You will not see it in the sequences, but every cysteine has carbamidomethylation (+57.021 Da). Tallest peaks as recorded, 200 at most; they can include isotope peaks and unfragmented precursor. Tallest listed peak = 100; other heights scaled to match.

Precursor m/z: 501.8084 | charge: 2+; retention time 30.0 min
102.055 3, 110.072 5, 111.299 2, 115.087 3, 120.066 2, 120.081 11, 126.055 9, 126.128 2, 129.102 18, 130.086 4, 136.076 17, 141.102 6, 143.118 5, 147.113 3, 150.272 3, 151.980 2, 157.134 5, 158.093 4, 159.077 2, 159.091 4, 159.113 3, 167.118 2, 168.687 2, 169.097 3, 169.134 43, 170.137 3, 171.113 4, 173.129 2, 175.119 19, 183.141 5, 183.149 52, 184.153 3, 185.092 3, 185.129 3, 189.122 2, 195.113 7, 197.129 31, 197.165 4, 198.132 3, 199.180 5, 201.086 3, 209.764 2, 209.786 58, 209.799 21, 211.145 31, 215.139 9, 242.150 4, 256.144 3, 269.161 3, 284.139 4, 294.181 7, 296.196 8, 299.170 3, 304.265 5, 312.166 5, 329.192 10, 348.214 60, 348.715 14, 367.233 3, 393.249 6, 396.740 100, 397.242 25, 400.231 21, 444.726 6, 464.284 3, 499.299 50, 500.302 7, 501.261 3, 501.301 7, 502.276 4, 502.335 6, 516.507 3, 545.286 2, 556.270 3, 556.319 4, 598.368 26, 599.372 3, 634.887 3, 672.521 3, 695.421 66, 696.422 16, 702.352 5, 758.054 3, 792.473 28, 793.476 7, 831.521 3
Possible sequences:
1. PLPPVVAPGR (confidence 0.99)
Modified residues: none
Molecular formula: C47H79N13O11
Monoisotopic mass: 1001.6022 Da
Error: +0.0 ppm
Backbone bonds with an ion: 7 of 9
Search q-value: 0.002
Precursor neutral mass: 1001.602 Da
Residues whose order the peaks leave open: P1-L2, P8-G9
Peaks accounted for: 141.102 is internal AP-CO; 143.118 is internal VA-CO; 158.093 is y1-NH3; 167.118 is internal PP-CO; 169.097 is internal AP; 169.134 is internal PV-CO; 170.137 is internal PV-CO 13C; 171.113 is internal VA; 175.119 is y1; 183.149 is a2; 184.153 is a2 13C; 195.113 is internal PP; 197.129 is internal PV; 198.132 is internal PV 13C; 211.145 is b2; 294.181 is internal PPV; 296.196 is internal PVV; 312.166 is y3-NH3; 329.192 is y3; 348.214 is y7(2+); 348.715 is y7(2+) 13C; 367.233 is internal PVVA; 393.249 is internal PPVV; 396.740 is y8(2+); 397.242 is y8(2+) 13C; 400.231 is y4; 464.284 is internal PPVVA; 499.299 is y5; 500.302 is y5 13C; 598.368 is y6; 599.372 is y6 13C; 695.421 is y7; 696.422 is y7 13C; 792.473 is y8; 793.476 is y8 13C

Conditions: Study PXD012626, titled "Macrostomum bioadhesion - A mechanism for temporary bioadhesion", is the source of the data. Taxon: Macrostomum lignano. The sample: strain: DV1. Protein cleavage by trypsin. Instrument: Q Exactive (fragmentation by HCD).